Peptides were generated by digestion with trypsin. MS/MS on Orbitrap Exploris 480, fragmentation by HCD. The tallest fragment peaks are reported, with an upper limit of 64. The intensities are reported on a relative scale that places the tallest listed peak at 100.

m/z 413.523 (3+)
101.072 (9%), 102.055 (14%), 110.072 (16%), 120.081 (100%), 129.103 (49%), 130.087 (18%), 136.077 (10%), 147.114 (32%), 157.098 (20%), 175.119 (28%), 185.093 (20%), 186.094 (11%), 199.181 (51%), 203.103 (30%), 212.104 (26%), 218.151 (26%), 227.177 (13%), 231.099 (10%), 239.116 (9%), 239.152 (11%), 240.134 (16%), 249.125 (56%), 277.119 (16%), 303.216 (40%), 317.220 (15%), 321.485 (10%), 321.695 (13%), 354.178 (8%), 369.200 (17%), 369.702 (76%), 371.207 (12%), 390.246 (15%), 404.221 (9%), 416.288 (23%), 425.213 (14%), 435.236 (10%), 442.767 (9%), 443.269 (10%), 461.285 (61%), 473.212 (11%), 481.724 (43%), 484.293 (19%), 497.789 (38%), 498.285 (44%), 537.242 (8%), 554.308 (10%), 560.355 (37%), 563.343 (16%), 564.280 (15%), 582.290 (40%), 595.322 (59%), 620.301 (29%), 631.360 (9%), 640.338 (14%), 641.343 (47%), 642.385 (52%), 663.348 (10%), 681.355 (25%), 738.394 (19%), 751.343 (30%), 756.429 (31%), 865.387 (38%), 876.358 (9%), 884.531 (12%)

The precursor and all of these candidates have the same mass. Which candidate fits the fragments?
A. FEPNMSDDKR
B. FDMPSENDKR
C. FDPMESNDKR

It is A, FEPNMSDDKR. Matched b and y ions stand at 7 for A, 2 for B and 2 for C.

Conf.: firm
Fragment matches: y1 +R = 175.119 | y2 +K = 303.216 | y5 +SDD = 620.301 | y6 +M = 751.343 | y7 +N = 865.387 | y8^2 +P = 481.724 | y8^3 = 321.485 | b2 +FE = 277.119 | y8-NH3^2 = 473.212 | y9-H2O^2 = 537.242 | a2 = 249.125 | immonium E = 102.055 | immonium F = 120.081
Likely interfering peptide: LLQKNPEVVAK (3+), giving y1 = 147.114 | y2 = 218.151 | b2 = 227.177 | y3 = 317.220 | y4 = 416.288 | y6 = 642.385 | y7 = 756.429